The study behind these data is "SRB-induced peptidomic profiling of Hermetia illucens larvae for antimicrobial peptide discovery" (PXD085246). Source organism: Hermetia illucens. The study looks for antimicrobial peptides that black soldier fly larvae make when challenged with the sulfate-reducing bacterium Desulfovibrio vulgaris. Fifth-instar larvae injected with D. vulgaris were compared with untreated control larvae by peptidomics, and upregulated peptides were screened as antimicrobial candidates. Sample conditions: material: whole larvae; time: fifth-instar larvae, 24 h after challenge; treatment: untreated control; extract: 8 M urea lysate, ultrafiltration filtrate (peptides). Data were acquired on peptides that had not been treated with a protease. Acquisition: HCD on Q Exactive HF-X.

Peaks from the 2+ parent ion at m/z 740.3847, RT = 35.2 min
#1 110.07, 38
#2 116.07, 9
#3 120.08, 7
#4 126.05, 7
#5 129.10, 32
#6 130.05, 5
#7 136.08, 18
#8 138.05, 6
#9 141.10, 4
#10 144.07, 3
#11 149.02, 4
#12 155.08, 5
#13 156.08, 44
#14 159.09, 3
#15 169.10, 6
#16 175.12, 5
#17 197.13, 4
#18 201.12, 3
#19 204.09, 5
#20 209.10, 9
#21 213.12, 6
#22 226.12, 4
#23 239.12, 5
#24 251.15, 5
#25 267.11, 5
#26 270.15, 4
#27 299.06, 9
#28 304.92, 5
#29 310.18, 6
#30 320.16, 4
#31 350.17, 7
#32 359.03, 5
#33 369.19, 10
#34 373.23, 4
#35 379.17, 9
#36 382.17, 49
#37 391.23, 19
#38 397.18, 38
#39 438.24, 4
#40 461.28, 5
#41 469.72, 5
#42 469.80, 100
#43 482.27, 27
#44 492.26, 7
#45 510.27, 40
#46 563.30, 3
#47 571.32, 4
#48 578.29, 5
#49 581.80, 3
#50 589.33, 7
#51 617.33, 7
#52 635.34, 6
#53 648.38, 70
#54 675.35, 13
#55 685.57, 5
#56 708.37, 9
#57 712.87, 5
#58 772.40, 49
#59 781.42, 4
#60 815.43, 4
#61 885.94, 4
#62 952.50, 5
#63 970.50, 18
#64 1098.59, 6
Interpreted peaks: 156.08: y(1); 382.17: y(3); 578.29: y(5); 675.35: y(6); 772.40: y(7); 970.50: y(9); 397.18: b(4); 510.27: b(5); 708.37: b(7); 1098.59: b(11); 267.11: y(2)-H2O; 952.50: y(9)-H2O; 379.17: b(4)-H2O; 492.26: b(5)-H2O; 369.19: a(4); 482.27: a(5); 197.13: int PV; 239.12: int TH; 251.15: int HI; 391.23: int PPPV; 589.33: int PTPPPV; 617.33: int PPPVPE; 110.07: H immonium
Candidate: TGTHIPTPPPVPEH - 99%
Modified residues: none
Chemical formula: C67H102N18O20
Calculated monoisotopic mass: 1478.7518 Da
Error: +2.1 ppm
Backbone bonds with an ion: 7 of 13
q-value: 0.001
Neutral mass: 1478.755 Da
Order not fixed by the main ion series: T1-H4, P6-T7, P10-V11, P12-E13